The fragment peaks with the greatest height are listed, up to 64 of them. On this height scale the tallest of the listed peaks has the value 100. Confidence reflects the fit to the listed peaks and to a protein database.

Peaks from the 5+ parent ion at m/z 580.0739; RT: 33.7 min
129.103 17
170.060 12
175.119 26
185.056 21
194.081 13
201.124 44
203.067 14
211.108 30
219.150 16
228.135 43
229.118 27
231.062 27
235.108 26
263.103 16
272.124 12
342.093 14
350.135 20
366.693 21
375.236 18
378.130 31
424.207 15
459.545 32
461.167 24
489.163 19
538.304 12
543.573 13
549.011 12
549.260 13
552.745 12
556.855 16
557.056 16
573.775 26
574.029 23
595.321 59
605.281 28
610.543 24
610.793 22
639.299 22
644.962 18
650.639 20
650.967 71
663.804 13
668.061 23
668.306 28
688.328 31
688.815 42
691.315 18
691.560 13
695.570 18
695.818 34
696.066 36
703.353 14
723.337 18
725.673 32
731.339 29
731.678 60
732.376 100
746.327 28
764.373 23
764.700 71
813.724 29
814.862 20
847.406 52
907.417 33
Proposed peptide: VQDDFVEIHGKHN[+0.9840]ERQ[+0.9840]DDHGYISR, 98%
Mods: deamidation on N13 and deamidation on Q16
Elemental formula: C123H182N38O44
Calculated mass: 2895.3172 Da
Precursor mass error: +5.5 ppm
Backbone bonds with an ion: 15 of 23
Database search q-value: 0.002
Protein: Alpha-crystallin A chain (CRYAA, P02489)
Species: Homo sapiens
Precursor neutral mass: 2895.333 Da
Order taken from the database: V1-Q2, E7-I8, G10-K11, E14-D17, I22-S23
Peaks accounted for: y1 at 175.119 | internal IS at 201.124 | internal DD-28 at 203.067 | b2-17 at 211.108 | b2 at 228.135 | internal VE at 229.118 | internal DD at 231.062 | internal DF-28 at 235.108 | internal DF at 263.103 | y6^2 at 366.693 | y3 at 375.236 | internal DDF at 378.130 | y7^2 at 424.207 | y11^3 at 459.545 | y4 at 538.304 | y13^3 at 543.573 | y5 at 595.321 | y15^3 at 605.281 | y16^3 at 650.967 | y11^2 at 688.815 | b12^2 at 703.353 | y18^3 at 731.678 | y6 at 732.376 | y12^2 at 746.327 | y19^3 at 764.700 | y20^3 at 813.724 | y13^2 at 814.862 | y7 at 847.406 | y15^2 at 907.417

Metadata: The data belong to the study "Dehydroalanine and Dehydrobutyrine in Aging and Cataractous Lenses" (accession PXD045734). The analysed material came from Homo sapiens. Experimental condition: material: lens fiber cells; extract: urea-insoluble fraction; lens region: cortex. Cleavage enzyme: trypsin. MS2 spectra: HCD, acquired on Q Exactive.